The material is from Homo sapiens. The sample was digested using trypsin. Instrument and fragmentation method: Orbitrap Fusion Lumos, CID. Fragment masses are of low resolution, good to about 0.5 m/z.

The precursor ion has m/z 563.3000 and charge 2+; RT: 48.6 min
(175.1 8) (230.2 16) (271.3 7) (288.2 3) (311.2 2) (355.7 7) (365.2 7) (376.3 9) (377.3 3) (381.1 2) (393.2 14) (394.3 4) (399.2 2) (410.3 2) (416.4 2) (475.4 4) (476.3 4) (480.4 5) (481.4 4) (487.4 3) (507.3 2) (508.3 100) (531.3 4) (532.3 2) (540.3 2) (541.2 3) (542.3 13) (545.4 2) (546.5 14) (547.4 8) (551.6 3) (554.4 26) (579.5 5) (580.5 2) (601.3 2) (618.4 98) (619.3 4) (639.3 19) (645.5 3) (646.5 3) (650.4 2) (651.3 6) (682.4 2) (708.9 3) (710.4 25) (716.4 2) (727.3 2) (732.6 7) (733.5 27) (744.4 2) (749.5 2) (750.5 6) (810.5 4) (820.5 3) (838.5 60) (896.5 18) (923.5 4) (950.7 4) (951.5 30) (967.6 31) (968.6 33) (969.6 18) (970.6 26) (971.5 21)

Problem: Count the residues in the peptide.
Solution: A total of 7 residues.

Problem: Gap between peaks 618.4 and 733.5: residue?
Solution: A gap of 115.1 fits aspartate (D), residue mass 115.0.

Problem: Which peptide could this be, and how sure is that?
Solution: (+229.16)-YDMAQLR
Confidence: secure

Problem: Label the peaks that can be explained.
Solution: y1 = 175.1 | y2-17 = 271.3 | y2 = 288.2 | a1 = 365.2 | b1 = 393.2 | b1 M+1 = 394.3 | y3-17 = 399.2 | y3 = 416.4 | a2 = 480.4 | y4 = 487.4 | b2 = 508.3 | prec-18^2 = 554.4 | y5-17 = 601.3 | y5 = 618.4 | y5 M+1 = 619.3 | b3 = 639.3 | a4 = 682.4 | b4 = 710.4 | y6-17 = 716.4 | y6 = 733.5 | a5 = 810.5 | b5-18 = 820.5 | b5 = 838.5 | a6 = 923.5 | b6 = 951.5

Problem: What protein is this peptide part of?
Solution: tRNA N(3)-cytidine methyltransferase METTL2A (METTL2A, Q96IZ6), residues 296 to 302 (shared; other genes: 1).

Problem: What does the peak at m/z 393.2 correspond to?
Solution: The ion b1 gives the peak at m/z 393.2; it corresponds to the first residue (Y), charge 1+.

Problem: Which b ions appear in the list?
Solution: b1, b2, b3, b4, b5 and b6.

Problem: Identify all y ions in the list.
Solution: y1, y2, y3, y4, y5 and y6.